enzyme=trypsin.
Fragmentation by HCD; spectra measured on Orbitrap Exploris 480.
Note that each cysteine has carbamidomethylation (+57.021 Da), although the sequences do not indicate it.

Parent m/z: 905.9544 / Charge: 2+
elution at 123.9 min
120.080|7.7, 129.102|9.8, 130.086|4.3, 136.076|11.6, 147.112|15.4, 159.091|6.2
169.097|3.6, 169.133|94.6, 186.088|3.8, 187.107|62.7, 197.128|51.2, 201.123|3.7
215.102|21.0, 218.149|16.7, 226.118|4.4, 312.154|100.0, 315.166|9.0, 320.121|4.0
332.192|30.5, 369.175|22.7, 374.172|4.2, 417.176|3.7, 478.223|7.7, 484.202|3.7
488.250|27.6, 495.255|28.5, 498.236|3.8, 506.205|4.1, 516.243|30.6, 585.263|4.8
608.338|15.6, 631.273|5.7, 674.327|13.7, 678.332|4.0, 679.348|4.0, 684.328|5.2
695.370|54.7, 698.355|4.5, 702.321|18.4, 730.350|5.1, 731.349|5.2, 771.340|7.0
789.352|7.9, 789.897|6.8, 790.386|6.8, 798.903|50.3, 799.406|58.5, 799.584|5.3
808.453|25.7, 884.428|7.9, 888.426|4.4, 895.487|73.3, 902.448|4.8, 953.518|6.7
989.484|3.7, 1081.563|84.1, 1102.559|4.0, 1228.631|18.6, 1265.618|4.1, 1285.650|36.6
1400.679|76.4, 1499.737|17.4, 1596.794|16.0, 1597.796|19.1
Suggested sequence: DVPVDGFWSISLYNAK [very strong, 99%]
Monoisotopic mass: 1809.8938 Da; Matched intensity: 88%; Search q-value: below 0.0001; Protein: Conserved hypothetical exported protein (pRL70182, Q1M9L4); Neutral mass: 1809.894 Da; Residues whose order the peaks leave open: D1-V2
Ion assignments: 120.080 is imm. F, 129.102 is y1-H2O, 130.086 is y1-NH3, 136.076 is imm. Y, 147.112 is y1, 159.091 is imm. W, 169.133 is int VP-CO, 186.088 is int NA, 187.107 is a2, 197.128 is int VP, 201.123 is y2-NH3, 215.102 is b2, 218.149 is y2, 312.154 is b3, 315.166 is y3-NH3, 320.121 is int DGF, 332.192 is y3, 369.175 is int PVDG, 478.223 is y4-NH3, 495.255 is y4, 506.205 is int DGFW, 516.243 is int PVDGF, 608.338 is y5, 695.370 is y6, 702.321 is int PVDGFW, 789.897 is y14-H2O++, 790.386 is y14-NH3++, 798.903 is y14++, 799.406 is y14++ iso1, 808.453 is y7, 895.487 is y8, 1081.563 is y9, 1228.631 is y10, 1285.650 is y11, 1400.679 is y12, 1499.737 is y13, 1596.794 is y14, 1597.796 is y14 iso1